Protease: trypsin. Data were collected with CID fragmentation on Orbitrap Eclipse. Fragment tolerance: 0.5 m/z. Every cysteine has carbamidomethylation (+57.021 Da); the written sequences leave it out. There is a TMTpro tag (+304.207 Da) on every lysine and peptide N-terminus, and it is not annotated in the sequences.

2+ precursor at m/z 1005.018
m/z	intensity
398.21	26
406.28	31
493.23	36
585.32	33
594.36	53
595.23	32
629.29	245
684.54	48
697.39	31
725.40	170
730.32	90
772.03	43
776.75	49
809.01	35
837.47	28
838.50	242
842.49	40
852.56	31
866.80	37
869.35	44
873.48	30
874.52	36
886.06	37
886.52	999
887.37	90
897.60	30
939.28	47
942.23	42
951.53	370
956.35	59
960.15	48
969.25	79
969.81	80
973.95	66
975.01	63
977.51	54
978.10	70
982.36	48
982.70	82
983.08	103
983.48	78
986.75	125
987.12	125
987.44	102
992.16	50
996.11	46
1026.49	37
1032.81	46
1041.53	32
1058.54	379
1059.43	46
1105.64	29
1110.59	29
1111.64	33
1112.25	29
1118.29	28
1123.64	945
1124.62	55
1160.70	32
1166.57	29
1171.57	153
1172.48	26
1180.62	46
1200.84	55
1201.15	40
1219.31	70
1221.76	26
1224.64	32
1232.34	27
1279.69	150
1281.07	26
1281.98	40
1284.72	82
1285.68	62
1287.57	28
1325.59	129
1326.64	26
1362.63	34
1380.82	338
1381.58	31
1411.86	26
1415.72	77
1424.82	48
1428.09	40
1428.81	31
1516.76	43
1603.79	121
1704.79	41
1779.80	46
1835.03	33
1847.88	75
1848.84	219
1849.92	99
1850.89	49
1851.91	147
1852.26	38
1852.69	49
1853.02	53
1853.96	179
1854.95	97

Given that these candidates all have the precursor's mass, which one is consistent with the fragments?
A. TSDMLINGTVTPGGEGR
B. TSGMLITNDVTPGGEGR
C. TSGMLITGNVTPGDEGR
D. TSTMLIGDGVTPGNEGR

Candidate D. Per candidate, the matched b and y ions number 8 for A, 8 for B, 6 for C and 20 for D.

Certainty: 0.99
Annotation:
  629.29 y6
  730.32 y7
  886.52 y9
  1058.54 y11
  1171.57 y12
  1284.72 y13
  1415.72 y14
  1603.79 y16
  406.28 b1
  493.23 b2
  594.36 b3
  725.40 b4
  838.50 b5
  951.53 b6
  1123.64 b8
  1180.62 b9
  1279.69 b10
  1380.82 b11
  1835.03 b16
  869.35 y9-NH3
  1041.53 y11-NH3
  1105.64 b8-H2O
  697.39 a4
  996.11 parent-H2O++
  887.37 y9 13C
  1059.43 y11 13C
  1124.62 b8 13C
  1172.48 y12 13C
  1285.68 y13 13C